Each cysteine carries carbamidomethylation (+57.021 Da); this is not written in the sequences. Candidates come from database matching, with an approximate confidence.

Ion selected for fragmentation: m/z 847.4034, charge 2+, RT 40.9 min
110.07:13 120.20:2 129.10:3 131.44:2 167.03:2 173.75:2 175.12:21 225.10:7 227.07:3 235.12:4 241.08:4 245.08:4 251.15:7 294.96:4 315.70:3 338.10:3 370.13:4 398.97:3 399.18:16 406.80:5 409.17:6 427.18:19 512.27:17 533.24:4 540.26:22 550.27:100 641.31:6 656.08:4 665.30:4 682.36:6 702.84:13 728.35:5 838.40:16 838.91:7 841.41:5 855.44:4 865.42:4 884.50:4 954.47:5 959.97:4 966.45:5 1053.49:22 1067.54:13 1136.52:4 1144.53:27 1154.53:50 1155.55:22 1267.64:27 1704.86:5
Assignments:
  550.27 y4
  1154.53 y10
  1267.64 y11
  1144.53 b11
  1053.49 y9
  540.26 b5
  175.12 y1
  427.18 b4
  512.27 a5
  399.18 a4
  838.40 precursor-H2O++
  110.07 imm(H)
  702.84 y12++
  225.10 int SH
  251.15 int HL
  641.31 b6
  409.17 b4-H2O
  966.45 y8
  728.35 b7
  1136.52 y10-H2O
  665.30 y5
  533.24 y4-NH3
  865.42 y7
Plausible peptides:
1. MASHLTSTSLDPYDR	almost certain, 99%
Modifications: none
Molecular formula: C71H112N20O26S
Mass error: +8.6 ppm
Matched intensity: 76%
Taxon: Homo sapiens

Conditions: The sample was prepared from Homo sapiens. Fragment ions were generated by HCD.